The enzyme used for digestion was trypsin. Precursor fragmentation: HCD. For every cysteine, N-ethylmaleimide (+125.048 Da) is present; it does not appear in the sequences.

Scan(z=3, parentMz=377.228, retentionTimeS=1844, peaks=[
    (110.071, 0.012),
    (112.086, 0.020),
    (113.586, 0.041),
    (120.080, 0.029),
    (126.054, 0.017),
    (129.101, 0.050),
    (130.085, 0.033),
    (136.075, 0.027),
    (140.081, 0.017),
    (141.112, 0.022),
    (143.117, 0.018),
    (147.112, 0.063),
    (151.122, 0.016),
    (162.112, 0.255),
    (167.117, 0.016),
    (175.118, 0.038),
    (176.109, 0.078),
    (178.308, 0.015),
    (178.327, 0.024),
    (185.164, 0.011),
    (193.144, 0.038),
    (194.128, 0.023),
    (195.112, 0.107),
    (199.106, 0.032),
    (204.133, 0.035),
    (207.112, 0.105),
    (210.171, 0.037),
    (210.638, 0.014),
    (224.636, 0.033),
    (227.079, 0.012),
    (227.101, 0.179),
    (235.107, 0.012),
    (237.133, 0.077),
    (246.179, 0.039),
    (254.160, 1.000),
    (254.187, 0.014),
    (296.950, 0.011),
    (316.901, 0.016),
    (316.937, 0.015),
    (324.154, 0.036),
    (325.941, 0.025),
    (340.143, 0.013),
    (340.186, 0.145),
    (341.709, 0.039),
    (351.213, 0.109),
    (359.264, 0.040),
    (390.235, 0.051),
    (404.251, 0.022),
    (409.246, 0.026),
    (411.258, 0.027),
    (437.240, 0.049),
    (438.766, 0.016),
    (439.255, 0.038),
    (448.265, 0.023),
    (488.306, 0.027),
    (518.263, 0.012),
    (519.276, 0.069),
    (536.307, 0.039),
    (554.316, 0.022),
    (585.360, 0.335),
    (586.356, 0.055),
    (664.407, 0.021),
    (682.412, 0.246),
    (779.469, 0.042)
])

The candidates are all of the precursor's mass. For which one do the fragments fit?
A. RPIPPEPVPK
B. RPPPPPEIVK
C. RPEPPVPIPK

B: RPPPPPEIVK. Looking at matched b and y ions, we get 3 for A, 15 for B and 3 for C.

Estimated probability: 0.99
Explained peaks:
mz,ion
254.16,b2
585.36,y5
682.41,y6
227.10,int. PE
340.19,int. PEI
351.21,b3
195.11,int. PP
176.11,b3++
237.13,b2-NH3
147.11,y1
390.24,y7++
129.10,y1-H2O
437.24,int. PPEI
779.47,y7
359.26,y3
341.71,y6++
246.18,y2
536.31,int. PPEIV
439.26,int. PEIV
324.15,int. PPE
130.09,y1-NH3
224.64,b4++
199.11,int. PE-CO
488.31,y4
448.27,b4
664.41,y6-H2O
112.09,imm R-NH3
167.12,int. PP-CO
438.77,y8++
518.26,int. PPPPE